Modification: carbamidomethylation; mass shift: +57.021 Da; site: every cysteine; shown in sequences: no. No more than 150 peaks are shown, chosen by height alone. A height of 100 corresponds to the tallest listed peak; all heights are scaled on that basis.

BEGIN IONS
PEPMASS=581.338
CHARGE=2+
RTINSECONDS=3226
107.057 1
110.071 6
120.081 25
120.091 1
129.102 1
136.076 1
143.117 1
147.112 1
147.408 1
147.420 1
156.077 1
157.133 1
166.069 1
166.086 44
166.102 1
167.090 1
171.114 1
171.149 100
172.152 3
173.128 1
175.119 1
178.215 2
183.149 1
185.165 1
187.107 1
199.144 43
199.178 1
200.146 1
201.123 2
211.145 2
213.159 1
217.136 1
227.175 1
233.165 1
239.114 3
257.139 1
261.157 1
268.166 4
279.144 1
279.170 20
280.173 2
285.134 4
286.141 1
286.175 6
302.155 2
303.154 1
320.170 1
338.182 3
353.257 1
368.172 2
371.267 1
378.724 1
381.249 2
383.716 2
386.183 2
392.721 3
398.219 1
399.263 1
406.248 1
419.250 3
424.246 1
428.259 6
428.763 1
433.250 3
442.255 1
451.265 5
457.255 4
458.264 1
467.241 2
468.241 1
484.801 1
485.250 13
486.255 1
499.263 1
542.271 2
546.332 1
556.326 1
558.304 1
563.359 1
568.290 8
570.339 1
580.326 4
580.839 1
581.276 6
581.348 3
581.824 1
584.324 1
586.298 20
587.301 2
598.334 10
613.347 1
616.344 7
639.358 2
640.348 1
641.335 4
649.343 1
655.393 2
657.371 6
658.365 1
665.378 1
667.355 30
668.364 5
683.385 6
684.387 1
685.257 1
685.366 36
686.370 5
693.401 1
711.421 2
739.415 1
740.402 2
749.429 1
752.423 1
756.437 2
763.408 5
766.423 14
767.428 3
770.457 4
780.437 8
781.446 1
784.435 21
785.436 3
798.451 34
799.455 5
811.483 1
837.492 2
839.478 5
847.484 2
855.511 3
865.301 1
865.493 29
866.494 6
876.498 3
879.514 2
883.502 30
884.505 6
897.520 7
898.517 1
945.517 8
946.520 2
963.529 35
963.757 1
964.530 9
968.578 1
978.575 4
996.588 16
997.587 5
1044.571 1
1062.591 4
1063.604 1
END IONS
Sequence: VVSLFHTVIF (0.99)
Formula: C58H88N12O13 | Matched intensity: 67% | Bonds covered: 9 of 9 | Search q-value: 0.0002 | Specificity: one end was not made by the enzyme
What each peak is: imm H (110.07), imm F (120.08), y1 (166.09), y1 M+1 (167.09), a2 (171.15), a2 M+1 (172.15), int SL-CO (173.13), int VI-CO (185.17), int VS (187.11), b2 (199.14), b2 M+1 (200.15), int SL (201.12), int VI (213.16), int HT (239.11), int FH-CO (257.14), y2-H2O (261.16), b3-H2O (268.17), y2 (279.17), y2 M+1 (280.17), int FH (285.13), int FH M+1 (286.14), b3 (286.18), int HTV-H2O (320.17), int HTV (338.18), int FHT-H2O (368.17), a4 (371.27), b4-H2O (381.25), b7-H2O^2+ (383.72), int FHT (386.18), b7^2+ (392.72), int LFH (398.22), b4 (399.26), b8-H2O^2+ (433.25), b8^2+ (442.26), int HTVI (451.27), int SLFH (485.25), int SLFH M+1 (486.26), int LFHT (499.26), b5 (546.33), y5-H2O (598.33), y5 (616.34), a6 (655.39), b6-H2O (665.38), b6 (683.39), b6 M+1 (684.39), a7 (756.44), y6 (763.41), b7-H2O (766.42), b7-H2O M+1 (767.43), b7 (784.44), b7 M+1 (785.44), a8 (855.51), b8-H2O (865.49), b8-H2O M+1 (866.49), y7 (876.50), b8 (883.50), b8 M+1 (884.51), y8-H2O (945.52), y8-H2O M+1 (946.52), y8 (963.53), y8 M+1 (964.53), b9-H2O (978.58), b9 (996.59), b9 M+1 (997.59), y9 (1062.59), y9 M+1 (1063.60)

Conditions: The sample: run type: standard; material: synthetic tryptic peptide pool. Peptides were fragmented with HCD and the spectra were recorded on Orbitrap Fusion ETD. No biological sample was used; the peptides were synthesised.